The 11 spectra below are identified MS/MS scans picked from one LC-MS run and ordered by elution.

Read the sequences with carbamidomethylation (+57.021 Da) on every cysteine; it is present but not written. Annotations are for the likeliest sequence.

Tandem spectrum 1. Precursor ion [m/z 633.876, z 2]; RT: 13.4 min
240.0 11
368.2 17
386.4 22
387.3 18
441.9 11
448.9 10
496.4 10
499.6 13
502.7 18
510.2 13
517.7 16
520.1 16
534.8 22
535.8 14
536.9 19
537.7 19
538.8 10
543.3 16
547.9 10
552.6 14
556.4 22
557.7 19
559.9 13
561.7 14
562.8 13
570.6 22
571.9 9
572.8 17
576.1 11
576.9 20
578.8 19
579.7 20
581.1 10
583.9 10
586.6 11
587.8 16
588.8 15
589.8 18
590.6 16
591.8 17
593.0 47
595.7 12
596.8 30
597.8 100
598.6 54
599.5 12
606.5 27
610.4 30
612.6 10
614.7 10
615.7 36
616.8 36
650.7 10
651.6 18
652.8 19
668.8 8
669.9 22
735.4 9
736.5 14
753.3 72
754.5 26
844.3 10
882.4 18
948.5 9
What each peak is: b5-H2O or y4-H2O = 368.2, y4 or b5 = 386.4, b6-H2O or y5-H2O = 496.4, b9-NH3 or y8-NH3 = 736.5, y8 or b9 = 753.3
Interpretation: ATAAAKPAAKPAAK
ID confidence: strong, 85%
Competing matches: something unlisted - very weak, 15%
Modifications: none

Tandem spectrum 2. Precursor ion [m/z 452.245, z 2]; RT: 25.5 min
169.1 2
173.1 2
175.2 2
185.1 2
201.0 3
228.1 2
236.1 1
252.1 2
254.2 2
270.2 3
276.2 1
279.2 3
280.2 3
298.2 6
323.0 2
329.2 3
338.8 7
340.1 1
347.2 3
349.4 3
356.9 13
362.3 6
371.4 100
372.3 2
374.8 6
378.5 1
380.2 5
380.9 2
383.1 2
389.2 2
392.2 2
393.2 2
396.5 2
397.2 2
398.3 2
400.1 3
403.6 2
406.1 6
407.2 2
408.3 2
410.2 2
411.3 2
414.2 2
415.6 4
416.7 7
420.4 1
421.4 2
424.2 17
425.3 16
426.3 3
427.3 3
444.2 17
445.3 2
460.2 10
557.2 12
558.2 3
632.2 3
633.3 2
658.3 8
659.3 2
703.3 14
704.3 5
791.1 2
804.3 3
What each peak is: y4 = 444.2, y6 = 658.3, y8++ = 424.2, b5 = 460.2, y7-H2O++ = 371.4, b3-H2O = 228.1, b6 or y5 = 557.2, y4 isotope = 445.3, y6 isotope = 659.3
Interpretation: GSTTLPATR
ID confidence: very strong, 99%
Modifications: none

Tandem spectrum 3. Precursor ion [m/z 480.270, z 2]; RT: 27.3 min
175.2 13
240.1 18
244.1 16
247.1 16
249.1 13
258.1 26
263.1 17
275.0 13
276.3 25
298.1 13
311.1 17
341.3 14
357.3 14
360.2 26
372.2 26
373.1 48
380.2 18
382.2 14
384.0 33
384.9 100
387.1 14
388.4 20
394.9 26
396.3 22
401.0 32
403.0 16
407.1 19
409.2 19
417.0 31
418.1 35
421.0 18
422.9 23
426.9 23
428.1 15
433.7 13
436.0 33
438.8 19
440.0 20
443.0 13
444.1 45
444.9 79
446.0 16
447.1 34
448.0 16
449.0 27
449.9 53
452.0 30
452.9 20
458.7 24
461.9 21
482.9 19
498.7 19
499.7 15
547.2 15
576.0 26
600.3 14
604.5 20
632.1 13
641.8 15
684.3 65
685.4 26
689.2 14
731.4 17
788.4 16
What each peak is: y2 = 276.3, y6 = 731.4, b6 = 684.3, b6 isotope = 685.4
Interpretation: VEVKLDEK
ID confidence: strong, 90%
Modifications: none

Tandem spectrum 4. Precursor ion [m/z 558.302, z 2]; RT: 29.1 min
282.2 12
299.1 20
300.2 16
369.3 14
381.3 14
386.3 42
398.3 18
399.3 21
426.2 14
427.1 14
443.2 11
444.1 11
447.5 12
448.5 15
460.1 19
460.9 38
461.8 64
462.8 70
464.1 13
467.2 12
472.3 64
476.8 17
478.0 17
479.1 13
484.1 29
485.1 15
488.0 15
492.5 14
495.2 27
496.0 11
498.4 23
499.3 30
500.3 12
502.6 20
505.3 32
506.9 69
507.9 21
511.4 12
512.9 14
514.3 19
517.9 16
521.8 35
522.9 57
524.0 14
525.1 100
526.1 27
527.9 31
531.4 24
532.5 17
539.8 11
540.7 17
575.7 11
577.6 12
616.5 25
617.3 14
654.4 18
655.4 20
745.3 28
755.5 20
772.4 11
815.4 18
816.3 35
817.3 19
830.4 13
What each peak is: y6 = 654.4, b5-H2O = 444.1, y7 or b8 = 755.5
Interpretation: SATTTVPPSVR
ID confidence: strong, 90%
Modifications: none

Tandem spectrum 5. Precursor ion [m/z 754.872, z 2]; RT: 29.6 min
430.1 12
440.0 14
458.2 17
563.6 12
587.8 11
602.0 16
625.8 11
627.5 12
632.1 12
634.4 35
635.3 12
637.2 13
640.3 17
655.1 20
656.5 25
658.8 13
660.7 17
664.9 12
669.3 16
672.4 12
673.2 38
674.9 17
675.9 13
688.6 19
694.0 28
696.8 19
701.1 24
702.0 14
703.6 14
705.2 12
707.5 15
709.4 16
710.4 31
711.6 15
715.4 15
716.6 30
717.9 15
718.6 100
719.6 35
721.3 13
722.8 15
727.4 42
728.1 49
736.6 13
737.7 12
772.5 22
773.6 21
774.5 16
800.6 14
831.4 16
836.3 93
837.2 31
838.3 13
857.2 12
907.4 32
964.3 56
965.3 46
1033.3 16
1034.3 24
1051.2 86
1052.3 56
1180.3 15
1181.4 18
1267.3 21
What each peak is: y8 = 836.3, y9 = 907.4, y10 = 964.3, y11 = 1051.2, y12 = 1180.3, y13 = 1267.3, y15++ = 705.2, b5 = 458.2, b7 = 602.0, b8 = 673.2, b5-H2O = 440.0, b8-H2O = 655.1, b10-H2O = 857.2, a5 = 430.1, y6 or y13++ = 634.4, y8 isotope = 837.2, y11 isotope = 1052.3
Interpretation: VAASESGATTSSEALK
ID confidence: very strong, 99%
Modifications: none

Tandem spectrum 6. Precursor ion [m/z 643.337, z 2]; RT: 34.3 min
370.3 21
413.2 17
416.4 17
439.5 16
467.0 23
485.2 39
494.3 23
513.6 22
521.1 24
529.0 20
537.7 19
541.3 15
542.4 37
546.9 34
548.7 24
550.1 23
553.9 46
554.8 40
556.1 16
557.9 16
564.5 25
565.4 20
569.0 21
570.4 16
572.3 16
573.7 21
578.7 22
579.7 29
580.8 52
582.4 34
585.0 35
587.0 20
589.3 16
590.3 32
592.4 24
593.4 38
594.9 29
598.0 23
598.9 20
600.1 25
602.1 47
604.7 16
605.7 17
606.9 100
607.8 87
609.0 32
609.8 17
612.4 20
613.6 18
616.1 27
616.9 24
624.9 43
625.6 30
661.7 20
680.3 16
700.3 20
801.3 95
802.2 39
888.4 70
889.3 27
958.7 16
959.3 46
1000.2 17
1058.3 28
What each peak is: y7 = 801.3, y8 = 888.4, y9 = 959.3, y10 = 1058.3, b6 = 485.2, b7 = 582.4, y7 isotope = 802.2, y8 isotope = 889.3
Interpretation: GAVVASPTVEEAR
ID confidence: very strong, 98%
Modifications: none

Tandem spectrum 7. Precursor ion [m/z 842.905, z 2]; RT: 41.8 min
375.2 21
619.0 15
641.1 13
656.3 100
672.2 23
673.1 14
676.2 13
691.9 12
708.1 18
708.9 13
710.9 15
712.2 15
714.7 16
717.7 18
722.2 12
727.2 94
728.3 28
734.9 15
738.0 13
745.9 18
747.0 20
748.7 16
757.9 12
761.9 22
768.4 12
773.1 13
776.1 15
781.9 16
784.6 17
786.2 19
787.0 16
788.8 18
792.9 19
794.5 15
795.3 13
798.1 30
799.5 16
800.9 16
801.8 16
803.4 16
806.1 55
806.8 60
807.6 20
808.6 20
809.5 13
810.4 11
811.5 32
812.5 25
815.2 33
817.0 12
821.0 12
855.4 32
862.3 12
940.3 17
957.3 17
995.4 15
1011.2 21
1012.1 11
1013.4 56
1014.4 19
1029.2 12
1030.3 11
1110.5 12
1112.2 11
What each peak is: y3 = 375.2, y6 = 656.3, y7 = 727.2, y8 = 855.4, y10 = 1013.4, b6 = 672.2, b10 = 1029.2, b7-NH3 = 712.2, b9-H2O = 940.3, y7 isotope = 728.3, y10 isotope = 1014.4
Interpretation: AEDDQLGTQAPLAAER
ID confidence: strong, 90%
Modifications: none

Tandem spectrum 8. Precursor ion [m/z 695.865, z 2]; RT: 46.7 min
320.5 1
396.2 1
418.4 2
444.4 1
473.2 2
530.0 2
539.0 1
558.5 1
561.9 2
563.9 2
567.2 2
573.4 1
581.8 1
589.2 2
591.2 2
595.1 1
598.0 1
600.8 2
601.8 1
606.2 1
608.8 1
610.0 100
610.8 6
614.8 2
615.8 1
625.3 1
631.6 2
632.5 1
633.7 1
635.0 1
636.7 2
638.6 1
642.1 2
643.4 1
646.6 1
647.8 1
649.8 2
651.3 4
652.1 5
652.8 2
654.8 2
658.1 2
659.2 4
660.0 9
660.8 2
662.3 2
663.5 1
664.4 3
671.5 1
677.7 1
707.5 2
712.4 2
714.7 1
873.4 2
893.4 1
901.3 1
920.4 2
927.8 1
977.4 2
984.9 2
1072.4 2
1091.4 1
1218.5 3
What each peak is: y13 = 1218.5, y13++ = 610.0, y14++ = 660.0, y14-H2O++ = 651.3
Interpretation: ATPGSGNVFAASLAK
ID confidence: strong, 90%
Modifications: none

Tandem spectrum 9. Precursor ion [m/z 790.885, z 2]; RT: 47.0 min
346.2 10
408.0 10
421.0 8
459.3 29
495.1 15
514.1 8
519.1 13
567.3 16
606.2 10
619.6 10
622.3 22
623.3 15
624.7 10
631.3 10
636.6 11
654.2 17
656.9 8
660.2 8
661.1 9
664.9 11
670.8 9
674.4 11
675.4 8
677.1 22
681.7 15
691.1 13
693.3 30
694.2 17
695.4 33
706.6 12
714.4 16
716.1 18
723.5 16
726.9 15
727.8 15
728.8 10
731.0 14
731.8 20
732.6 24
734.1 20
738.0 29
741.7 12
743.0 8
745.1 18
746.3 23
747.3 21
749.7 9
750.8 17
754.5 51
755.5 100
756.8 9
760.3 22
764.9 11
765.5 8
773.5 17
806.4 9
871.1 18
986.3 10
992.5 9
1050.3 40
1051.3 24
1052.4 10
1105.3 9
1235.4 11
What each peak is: y3 = 346.2, y4 = 459.3, y5 = 622.3, y6 = 693.3, y7 = 806.4, y9 = 1050.3, y13++ = 726.9, b11 = 1235.4, b5-NH3 = 514.1, y6 isotope = 694.2, y9 isotope = 1051.3
Interpretation: QSVDTPM(+15.99)IAYIGNR
ID confidence: very strong, 99%
Modifications: oxidation on M7

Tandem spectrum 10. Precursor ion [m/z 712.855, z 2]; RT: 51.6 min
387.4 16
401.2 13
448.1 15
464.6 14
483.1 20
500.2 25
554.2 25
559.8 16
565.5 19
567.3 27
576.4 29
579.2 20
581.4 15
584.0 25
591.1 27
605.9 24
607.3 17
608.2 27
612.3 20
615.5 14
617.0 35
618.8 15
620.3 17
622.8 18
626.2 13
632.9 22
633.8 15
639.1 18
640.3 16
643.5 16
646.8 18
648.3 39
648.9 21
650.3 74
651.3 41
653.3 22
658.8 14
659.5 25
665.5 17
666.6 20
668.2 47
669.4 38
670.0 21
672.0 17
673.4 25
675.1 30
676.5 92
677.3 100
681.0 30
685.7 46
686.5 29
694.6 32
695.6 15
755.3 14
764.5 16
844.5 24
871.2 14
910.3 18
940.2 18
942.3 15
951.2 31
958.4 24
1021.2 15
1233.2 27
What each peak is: y3 = 387.4, y7 = 844.5, y8 = 958.4, b6 = 581.4, b9 = 910.3
Interpretation: (-17.03)-QVGAQNEAEQVLR
ID confidence: strong, 90%
Modifications: cyclisation to pyroglutamate on the N-terminus

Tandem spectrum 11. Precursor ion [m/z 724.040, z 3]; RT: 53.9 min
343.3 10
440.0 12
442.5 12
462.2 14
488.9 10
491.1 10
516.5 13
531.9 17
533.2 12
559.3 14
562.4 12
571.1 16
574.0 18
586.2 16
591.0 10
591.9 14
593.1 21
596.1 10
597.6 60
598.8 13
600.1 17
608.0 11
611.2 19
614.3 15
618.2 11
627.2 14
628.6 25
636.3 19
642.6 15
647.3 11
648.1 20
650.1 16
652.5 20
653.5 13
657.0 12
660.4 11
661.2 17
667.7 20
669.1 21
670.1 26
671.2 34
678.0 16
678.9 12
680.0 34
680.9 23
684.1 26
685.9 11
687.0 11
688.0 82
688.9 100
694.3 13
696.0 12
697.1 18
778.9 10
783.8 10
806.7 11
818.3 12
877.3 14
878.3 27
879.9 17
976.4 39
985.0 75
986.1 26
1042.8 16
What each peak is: y5 = 559.3, y6 = 660.4, y8 = 877.3, y9 = 976.4, y16++ = 879.9, y18++ = 985.0, b10++ = 533.2, b11++ = 597.6, b12++ = 647.3, b15++ = 806.7
Interpretation: SNPLTRPDALEVCGTAIDLK
ID confidence: strong, 90%
Modifications: only the fixed ones

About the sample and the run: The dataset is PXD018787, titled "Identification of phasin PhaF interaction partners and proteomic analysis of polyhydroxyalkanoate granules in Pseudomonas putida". Species sampled: Pseudomonas putida KT2440. The study identifies proteins interacting with the PHA granule phasin PhaF in Pseudomonas putida KT2440 by His6-PhaF pull-down compared with no-bait controls on Ni-Sepharose. Separately, the PHA granule-associated proteome was determined using granules isolated by glycerol or sucrose gradient methods from cells grown under nitrogen-limited, PHA-accumulating conditions. The sample: strain: KT2440; material: PHA granules; medium: M63 nitrogen-limited minimal medium with 15 mM sodium octanoate; time: 24 hours; extract: glycerol gradient granule isolation. Digestion of the proteins employed trypsin. Instrument used: LTQ Orbitrap Velos. Fragmentation used: CID. The fragment scans are low resolution (about ±0.5 m/z).